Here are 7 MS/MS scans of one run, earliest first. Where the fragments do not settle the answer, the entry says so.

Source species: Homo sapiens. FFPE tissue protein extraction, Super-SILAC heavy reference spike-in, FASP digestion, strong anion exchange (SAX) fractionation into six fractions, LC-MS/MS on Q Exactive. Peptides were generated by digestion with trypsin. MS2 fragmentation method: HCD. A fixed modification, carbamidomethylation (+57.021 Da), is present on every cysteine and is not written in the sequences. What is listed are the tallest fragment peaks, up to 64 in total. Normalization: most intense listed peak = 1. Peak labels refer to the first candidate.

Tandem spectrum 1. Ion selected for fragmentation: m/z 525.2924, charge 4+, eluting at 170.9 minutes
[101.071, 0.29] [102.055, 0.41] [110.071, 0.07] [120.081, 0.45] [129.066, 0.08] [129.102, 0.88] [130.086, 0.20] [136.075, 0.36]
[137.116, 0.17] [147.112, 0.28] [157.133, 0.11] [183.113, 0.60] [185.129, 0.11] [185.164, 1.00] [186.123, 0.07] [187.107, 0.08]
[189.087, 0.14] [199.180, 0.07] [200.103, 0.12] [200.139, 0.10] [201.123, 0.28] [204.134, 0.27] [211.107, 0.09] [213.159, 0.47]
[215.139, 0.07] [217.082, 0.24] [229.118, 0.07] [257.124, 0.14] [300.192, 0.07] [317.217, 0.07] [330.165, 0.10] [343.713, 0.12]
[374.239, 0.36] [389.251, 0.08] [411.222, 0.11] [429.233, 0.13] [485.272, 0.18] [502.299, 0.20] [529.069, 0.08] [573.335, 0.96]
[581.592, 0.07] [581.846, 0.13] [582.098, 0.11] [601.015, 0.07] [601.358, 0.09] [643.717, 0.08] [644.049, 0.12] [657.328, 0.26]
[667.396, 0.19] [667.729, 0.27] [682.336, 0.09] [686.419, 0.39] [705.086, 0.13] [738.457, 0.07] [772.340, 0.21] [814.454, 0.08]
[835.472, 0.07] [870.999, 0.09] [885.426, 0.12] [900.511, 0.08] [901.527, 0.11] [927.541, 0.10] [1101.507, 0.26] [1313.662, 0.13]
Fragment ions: [(185.164, "a2+"), (573.335, "y6+"), (129.102, "y1-H2O+"), (183.113, "int(IS-H2O)"), (213.159, "b2+"), (102.055, "imm E"), (686.419, "y7+"), (374.239, "y4+"), (101.071, "imm Q"), (201.123, "int(IS)"), (147.112, "y1+"), (204.134, "y2+"), (657.328, "b12++"), (217.082, "int(SE)"), (130.086, "y1-NH3+"), (502.299, "y5+"), (485.272, "y5-NH3+"), (189.087, "int(SE-CO)"), (257.124, "int(AQG)"), (1313.662, "b12+"), (429.233, "b4+"), (343.713, "y7++"), (200.103, "int(AQ)"), (411.222, "b4-H2O+"), (157.133, "int(IA-CO)"), (185.129, "int(IA)"), (330.165, "int(ISE)"), (187.107, "y2-NH3+"), (900.511, "y9+"), (317.217, "y3+"), (300.192, "b3+"), (186.123, "y2-H2O+"), (229.118, "int(LN[Deamidated])")]
Proposed peptide: VISELN[Deamidated]GKNIEDVIAQGIGK (moderate, 80%); or VISELNGKN[Deamidated]IEDVIAQGIGK (very weak, 15%)
Measured neutral mass: 2097.140 Da

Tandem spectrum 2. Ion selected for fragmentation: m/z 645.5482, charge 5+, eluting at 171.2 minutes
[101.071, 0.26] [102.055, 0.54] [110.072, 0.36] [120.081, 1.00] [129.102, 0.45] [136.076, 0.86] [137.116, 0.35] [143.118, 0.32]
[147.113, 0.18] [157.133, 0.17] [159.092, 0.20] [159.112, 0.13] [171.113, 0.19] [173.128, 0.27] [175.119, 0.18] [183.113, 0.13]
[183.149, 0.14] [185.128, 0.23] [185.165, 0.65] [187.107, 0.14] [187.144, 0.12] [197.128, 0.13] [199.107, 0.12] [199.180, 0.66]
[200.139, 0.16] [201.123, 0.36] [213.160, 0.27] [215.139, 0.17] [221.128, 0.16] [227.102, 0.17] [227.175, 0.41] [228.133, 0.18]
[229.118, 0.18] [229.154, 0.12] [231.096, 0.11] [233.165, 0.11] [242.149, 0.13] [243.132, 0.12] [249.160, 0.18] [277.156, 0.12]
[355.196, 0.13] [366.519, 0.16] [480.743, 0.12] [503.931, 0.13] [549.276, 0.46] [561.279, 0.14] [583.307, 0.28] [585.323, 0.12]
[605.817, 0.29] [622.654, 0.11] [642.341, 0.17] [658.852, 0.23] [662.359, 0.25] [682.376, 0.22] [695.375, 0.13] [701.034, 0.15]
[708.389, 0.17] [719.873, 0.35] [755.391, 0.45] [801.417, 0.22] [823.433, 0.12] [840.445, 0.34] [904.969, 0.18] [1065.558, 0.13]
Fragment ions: [(120.081, "imm F"), (102.055, "imm E"), (549.276, "y9++"), (755.391, "y13++"), (110.072, "imm H"), (719.873, "y12++"), (840.445, "y15++"), (605.817, "y10++"), (101.071, "imm Q"), (662.359, "y11++"), (658.852, "b12++"), (801.417, "b15++"), (175.119, "y1+"), (904.969, "y16++"), (708.389, "b13++"), (366.519, "y9+++"), (561.279, "b5+"), (242.149, "int(GLA)"), (503.931, "y13+++"), (480.743, "y8++"), (585.323, "b11-H2O++")]
Proposed peptide: RAFAN[Deamidated]GKLNLTEVEGLADLIHAETEAQRR (strong, 90%)
Share of listed intensity explained: 39% | Measured neutral mass: 3222.705 Da

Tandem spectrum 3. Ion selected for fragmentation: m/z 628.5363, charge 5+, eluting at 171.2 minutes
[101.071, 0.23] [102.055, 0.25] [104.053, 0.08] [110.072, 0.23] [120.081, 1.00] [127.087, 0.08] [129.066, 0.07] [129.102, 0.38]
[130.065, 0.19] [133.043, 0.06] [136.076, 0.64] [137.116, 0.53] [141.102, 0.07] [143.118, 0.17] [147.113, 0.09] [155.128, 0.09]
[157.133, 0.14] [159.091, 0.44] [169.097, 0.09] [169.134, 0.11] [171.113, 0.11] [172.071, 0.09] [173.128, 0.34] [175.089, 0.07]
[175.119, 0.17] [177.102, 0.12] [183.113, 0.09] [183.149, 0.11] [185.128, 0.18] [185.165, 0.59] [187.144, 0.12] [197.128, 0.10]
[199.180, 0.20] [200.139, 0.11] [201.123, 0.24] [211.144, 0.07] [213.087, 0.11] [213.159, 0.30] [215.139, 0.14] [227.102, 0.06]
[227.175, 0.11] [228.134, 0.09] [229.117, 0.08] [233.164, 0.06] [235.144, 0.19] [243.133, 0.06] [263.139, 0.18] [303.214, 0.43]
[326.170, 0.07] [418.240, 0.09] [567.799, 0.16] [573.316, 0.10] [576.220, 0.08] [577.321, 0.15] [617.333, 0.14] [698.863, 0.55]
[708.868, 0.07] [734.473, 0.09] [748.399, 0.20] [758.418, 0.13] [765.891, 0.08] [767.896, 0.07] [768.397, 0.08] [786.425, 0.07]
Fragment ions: [(136.076, "imm Y"), (185.165, "a2+"), (698.863, "y11++"), (159.091, "imm W"), (303.214, "y2+"), (213.159, "b2+"), (102.055, "imm E"), (110.072, "imm H"), (748.399, "y12++"), (175.119, "y1+"), (567.799, "y9++"), (617.333, "y10++"), (758.418, "y6+"), (418.240, "y3+"), (765.891, "b15++"), (708.868, "b14++")]
Proposed peptide: LVEGILHAPDAGWGNLVYVVNYPKDN[Deamidated]KR (strong, 90%)
Share of listed intensity explained: 39% | Measured neutral mass: 3137.645 Da

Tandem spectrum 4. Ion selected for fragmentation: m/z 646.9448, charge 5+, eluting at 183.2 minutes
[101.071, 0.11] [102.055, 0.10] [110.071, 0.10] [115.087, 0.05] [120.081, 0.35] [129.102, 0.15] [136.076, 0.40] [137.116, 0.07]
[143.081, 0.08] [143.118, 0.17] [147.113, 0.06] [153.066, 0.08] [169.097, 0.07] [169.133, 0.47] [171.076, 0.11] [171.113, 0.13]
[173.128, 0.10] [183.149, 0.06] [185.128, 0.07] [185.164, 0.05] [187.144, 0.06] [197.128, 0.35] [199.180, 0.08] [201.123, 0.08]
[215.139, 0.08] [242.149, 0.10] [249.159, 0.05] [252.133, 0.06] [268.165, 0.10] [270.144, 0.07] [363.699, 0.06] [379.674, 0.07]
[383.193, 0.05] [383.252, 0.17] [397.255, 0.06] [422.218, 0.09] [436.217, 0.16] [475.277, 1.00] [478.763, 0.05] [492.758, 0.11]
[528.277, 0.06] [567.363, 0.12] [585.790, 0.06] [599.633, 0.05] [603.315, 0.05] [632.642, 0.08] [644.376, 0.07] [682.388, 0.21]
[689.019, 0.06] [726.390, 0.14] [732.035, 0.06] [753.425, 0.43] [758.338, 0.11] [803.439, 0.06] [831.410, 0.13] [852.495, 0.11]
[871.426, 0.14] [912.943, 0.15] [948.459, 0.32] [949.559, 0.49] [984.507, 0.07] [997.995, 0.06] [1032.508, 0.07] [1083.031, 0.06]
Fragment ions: [(475.277, "y9++"), (169.133, "int(VP-CO)"), (753.425, "y7+"), (136.076, "imm Y"), (120.081, "imm F"), (197.128, "int(VP)"), (948.459, "b17++"), (682.388, "y6+"), (143.118, "int(AV-CO)"), (436.217, "b8++"), (129.102, "y1-H2O+"), (912.943, "b16++"), (871.426, "b8+"), (171.113, "int(AV)"), (831.410, "b15++"), (567.363, "y5+"), (758.338, "b7+"), (101.071, "imm Q"), (492.758, "b9++"), (852.495, "y8+"), (268.165, "int(PVA)"), (102.055, "imm E"), (173.128, "int(TV-CO)"), (110.071, "imm H"), (201.123, "int(TV)"), (632.642, "b17+++"), (379.674, "b7++"), (984.507, "b9+"), (185.128, "int(LA)"), (1032.508, "b19-H2O++"), (528.277, "b10++"), (147.113, "y1+"), (397.255, "y3+"), (585.790, "b11++"), (997.995, "b18++"), (1083.031, "b20-H2O++"), (383.193, "int(PVAD)")]
Proposed peptide: TN[Deamidated]QRGAEILADTFKDYAVSTVPVADGLHLK (moderate, 70%); or TNQ[Deamidated]RGAEILADTFKDYAVSTVPVADGLHLK (very weak, 25%)
Measured neutral mass: 3229.688 Da

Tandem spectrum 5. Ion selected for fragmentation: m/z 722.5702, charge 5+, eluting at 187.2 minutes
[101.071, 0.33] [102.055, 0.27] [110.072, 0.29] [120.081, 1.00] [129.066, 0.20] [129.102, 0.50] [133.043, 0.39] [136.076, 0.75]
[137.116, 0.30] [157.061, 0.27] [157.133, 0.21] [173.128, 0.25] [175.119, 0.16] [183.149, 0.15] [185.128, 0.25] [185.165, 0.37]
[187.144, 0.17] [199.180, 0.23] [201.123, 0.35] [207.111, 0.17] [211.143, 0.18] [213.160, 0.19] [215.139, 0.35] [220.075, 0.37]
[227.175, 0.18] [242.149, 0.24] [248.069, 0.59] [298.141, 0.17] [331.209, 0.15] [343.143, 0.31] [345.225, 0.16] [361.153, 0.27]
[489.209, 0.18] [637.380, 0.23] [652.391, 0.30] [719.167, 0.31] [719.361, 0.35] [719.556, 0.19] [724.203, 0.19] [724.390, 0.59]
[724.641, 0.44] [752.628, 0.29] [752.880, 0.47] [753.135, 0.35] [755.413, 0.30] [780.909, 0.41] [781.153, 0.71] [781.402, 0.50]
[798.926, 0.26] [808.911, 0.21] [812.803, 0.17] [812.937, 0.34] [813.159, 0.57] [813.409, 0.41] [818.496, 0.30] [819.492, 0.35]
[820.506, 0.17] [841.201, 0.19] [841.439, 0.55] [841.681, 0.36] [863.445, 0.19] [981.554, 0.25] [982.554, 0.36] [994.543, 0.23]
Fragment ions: [(120.081, "imm F"), (248.069, "b2+"), (133.043, "a1+"), (220.075, "a2+"), (719.361, "p-NH3^5 isotope"), (101.071, "imm Q"), (343.143, "b3-H2O+"), (719.167, "p-NH3^5"), (652.391, "y6+"), (755.413, "y14++"), (110.072, "imm H"), (361.153, "b3+"), (102.055, "imm E"), (798.926, "y15++"), (994.543, "y9+"), (719.556, "p-NH3^5 2nd isotope"), (489.209, "b4+"), (345.225, "y3+"), (175.119, "y1+")]
Proposed peptide: CSLQLAETEREGGFSPHISPFTAVNDLGHLLGR (strong, 90%)
Share of listed intensity explained: 31% | Measured neutral mass: 3607.815 Da

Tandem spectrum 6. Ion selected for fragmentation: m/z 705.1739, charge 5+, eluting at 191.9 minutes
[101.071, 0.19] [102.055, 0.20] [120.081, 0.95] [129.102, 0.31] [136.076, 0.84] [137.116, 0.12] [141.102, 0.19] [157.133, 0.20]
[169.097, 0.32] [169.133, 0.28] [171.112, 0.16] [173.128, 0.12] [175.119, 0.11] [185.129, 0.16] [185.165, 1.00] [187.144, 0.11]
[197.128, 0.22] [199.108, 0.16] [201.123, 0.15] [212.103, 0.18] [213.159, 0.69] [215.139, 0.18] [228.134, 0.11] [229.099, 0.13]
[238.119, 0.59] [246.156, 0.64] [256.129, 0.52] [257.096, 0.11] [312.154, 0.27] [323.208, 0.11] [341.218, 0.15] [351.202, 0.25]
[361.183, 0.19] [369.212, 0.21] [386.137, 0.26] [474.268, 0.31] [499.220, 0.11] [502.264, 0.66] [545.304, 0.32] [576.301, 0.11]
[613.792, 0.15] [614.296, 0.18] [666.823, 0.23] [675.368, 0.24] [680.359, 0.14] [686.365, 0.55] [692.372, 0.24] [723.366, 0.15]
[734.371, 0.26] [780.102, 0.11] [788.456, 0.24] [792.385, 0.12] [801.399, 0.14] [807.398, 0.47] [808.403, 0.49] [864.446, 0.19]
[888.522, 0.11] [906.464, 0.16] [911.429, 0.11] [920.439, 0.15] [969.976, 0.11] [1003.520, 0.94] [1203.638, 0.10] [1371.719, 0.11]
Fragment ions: [(185.165, "a2+"), (120.081, "imm F"), (1003.520, "y9+"), (136.076, "imm Y"), (213.159, "b2+"), (502.264, "y9++"), (246.156, "y2+"), (238.119, "int(PAS-H2O)"), (686.365, "y13++"), (256.129, "int(PAS)"), (808.403, "y7+ isotope"), (807.398, "y7+"), (545.304, "y5+"), (169.097, "int(PA)"), (474.268, "y4+"), (169.133, "int(VP-CO)"), (312.154, "int(PVD)"), (692.372, "y6+"), (197.128, "int(VP)"), (369.212, "int(PASL)"), (157.133, "int(AI-CO)"), (864.446, "b18-NH3++"), (361.183, "y3+"), (141.102, "int(PA-CO)"), (212.103, "int(GPG)"), (185.129, "int(AI)"), (906.464, "y8+"), (171.112, "int(GL)"), (199.108, "int(PT)"), (201.123, "int(VT)"), (173.128, "int(VT-CO)"), (175.119, "y1+"), (1371.719, "y13+"), (1203.638, "y11+")]
Proposed peptide: VLPTYDASKVTASGPGLSSYGVPASLPVDFAIDAR (strong, 90%)
Share of listed intensity explained: 72% | Measured neutral mass: 3520.833 Da

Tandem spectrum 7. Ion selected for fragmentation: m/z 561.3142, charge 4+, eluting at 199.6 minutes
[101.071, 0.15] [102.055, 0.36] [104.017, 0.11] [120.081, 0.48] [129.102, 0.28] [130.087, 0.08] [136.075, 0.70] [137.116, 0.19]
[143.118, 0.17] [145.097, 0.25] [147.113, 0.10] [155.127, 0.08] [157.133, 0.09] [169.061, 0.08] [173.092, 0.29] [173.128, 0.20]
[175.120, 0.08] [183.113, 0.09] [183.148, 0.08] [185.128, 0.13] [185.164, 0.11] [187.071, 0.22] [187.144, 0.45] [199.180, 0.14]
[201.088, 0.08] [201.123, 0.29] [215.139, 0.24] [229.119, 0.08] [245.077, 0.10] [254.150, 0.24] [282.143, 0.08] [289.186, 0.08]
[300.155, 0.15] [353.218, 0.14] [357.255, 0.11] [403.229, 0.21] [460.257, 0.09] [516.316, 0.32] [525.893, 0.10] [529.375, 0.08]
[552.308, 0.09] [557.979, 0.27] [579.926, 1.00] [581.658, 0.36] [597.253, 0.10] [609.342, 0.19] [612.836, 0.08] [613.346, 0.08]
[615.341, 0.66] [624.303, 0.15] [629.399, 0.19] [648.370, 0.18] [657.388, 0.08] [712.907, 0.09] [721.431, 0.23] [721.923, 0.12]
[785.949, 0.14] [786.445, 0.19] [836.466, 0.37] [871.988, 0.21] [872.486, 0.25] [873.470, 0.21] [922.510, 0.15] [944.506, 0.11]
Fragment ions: [(615.341, "y16+++"), (836.466, "y14++"), (102.055, "a1+"), (581.658, "y15+++"), (557.979, "y14+++"), (872.486, "y15++ isotope"), (721.431, "y12++"), (187.071, "b2+"), (871.988, "y15++"), (786.445, "y13++ isotope"), (648.370, "y17+++"), (101.071, "imm Q"), (300.155, "b3+"), (922.510, "y16++"), (785.949, "y13++"), (357.255, "y6++"), (712.907, "y12-NH3++"), (282.143, "b3-H2O+"), (175.120, "y1+"), (529.375, "y4+"), (169.061, "b2-H2O+"), (657.388, "y11++")]
Proposed peptide: EGIVTATEQEVKEDIAKLLR (very strong, 99%)
Share of listed intensity explained: 35% | Measured neutral mass: 2241.228 Da